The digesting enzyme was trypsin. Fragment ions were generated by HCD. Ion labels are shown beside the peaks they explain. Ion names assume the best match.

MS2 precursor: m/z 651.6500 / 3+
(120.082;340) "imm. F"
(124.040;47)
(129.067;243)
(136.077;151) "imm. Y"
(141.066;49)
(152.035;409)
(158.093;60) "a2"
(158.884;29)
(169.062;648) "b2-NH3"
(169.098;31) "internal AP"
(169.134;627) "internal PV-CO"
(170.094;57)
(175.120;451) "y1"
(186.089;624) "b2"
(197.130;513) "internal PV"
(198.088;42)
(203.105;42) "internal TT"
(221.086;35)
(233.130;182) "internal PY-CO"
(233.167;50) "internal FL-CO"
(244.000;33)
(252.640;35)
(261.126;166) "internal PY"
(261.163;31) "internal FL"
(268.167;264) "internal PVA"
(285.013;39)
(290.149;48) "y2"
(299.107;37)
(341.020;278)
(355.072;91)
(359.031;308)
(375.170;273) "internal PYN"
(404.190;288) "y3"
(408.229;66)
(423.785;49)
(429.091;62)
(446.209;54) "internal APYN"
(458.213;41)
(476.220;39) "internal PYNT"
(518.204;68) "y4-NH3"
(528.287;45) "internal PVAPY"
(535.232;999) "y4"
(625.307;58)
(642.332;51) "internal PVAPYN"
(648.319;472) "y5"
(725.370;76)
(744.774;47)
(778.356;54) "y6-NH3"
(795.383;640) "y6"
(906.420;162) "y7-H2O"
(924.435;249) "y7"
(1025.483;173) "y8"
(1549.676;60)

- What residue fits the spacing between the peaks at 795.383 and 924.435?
  A difference of 129.052 is observed; it matches glutamine (Q) with deamidation, residue mass 129.043.

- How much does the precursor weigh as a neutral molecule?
  The neutral mass is 1951.928 Da, from (m/z − 1.00728) × 3.

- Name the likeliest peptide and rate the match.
    GQPVAPYNTTQ[+0.9840]FLMNDR (prob. 98%)